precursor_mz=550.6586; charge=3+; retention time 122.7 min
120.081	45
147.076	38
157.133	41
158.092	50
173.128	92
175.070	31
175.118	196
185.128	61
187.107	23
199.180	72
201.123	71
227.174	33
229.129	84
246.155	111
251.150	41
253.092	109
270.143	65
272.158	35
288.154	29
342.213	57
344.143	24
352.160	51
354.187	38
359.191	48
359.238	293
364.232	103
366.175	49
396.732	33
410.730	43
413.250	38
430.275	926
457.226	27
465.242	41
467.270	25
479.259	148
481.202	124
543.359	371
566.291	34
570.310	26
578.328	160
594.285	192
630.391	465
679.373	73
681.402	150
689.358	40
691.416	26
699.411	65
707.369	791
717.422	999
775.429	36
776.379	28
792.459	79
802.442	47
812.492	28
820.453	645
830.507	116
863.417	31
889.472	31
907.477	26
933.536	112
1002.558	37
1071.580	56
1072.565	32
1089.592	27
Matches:
* ILHDVELLSSLALAR	firm
Molecular formula: C74H128N20O22
Calculated monoisotopic mass: 1648.9512 Da
Mass error: +1.7 ppm
Matched intensity: 90%
Backbone bonds with an ion: 13 of 14
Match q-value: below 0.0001
Protein match: Alpha-mannosidase 2C1 (MAN2C1, Q9NTJ4)
Location: 539-553
Taxon: Homo sapiens
Labelled peaks:
ion	m/z
int. SS-CO	147.08
int. LA-CO	157.13
y(1)-NH3	158.09
int. LS-CO	173.13
int. SS	175.07
y(1)	175.12
int. LA	185.13
a(2)	199.18
int. LS	201.12
b(2)	227.17
y(2)-NH3	229.13
y(2)	246.16
int. LH	251.15
int. HD	253.09
int. LSS-H2O	270.14
int. SLA	272.16
int. LSS	288.15
y(3)-NH3	342.21
int. DVE	344.14
int. HDV	352.16
b(6)++	354.19
int. SSLA	359.19
y(3)	359.24
b(3)	364.23
int. LHD	366.18
b(7)++	410.73
y(4)-NH3	413.25
y(4)	430.28
int. DVEL	457.23
int. LHDV	465.24
b(8)++	467.27
b(4)	479.26
int. HDVE	481.20
y(5)	543.36
b(5)	578.33
y(6)	630.39
a(6)	679.37
b(6)-H2O	689.36
y(7)-H2O	699.41
b(6)	707.37
y(7)	717.42
a(7)	792.46
b(7)-H2O	802.44
y(8)-H2O	812.49
b(7)	820.45
y(8)	830.51
b(8)	933.54
b(9)-H2O	1002.56
b(10)-H2O	1089.59

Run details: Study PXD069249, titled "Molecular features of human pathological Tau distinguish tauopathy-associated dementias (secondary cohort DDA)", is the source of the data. The analysed material came from Homo sapiens. Conditions of this sample: material: brain tissue, Brodmann area 39; extract: sarkosyl-insoluble fraction; clinical group: progressive supranuclear palsy. Digested with trypsin. Precursors were fragmented using HCD; instrument: Q Exactive HF.